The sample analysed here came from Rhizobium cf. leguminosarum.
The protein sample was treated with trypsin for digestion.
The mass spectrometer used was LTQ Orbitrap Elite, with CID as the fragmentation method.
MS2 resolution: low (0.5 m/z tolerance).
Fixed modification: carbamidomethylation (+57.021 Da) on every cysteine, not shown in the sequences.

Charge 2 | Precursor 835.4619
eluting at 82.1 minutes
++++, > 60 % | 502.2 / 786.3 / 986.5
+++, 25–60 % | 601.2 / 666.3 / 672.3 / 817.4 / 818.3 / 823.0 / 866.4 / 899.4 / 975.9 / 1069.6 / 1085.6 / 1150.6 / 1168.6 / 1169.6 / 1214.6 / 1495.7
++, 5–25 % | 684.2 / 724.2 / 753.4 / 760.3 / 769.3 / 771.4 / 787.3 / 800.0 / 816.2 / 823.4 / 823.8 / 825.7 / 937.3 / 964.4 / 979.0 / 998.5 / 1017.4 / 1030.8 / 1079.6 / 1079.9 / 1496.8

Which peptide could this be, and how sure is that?
AGTIIEVSLNAVNNVR
Conf.: 99%
Lower-ranked matches: none

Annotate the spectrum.
* 986.5 = y9
* 786.3 = y7
* 502.2 = y4
* 1085.6 = y10
* 1168.6 = b12
* 899.4 = y8
* 672.3 = y6
* 1214.6 = y11
* 601.2 = y5
* 666.3 = b7-H2O
* 866.4 = b9-H2O
* 1150.6 = b12-H2O
* 1495.7 = b15
* 1169.6 = b12 iso1
* 1069.6 = b11
* 684.2 = b7
* 998.5 = b10
* 753.4 = b8-H2O
* 787.3 = y7 iso1
* 771.4 = b8 or y14++
* 769.3 = y7-NH3
* 800.0 = y15++
* 1496.8 = b15 iso1

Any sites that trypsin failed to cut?
It has none.

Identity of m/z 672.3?
m/z 672.3, ion y6, the last 6 residues (AVNNVR), charge 1+.

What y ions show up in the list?
y4, y5, y6, y7, y8, y9, y10, y11 and y15.

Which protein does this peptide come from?
DUF1883 domain-containing protein (BMW22_11290, A0A1L3ZGJ0, Rhizobium leguminosarum), residues 18 to 33; number of other genes with the same peptide: 7.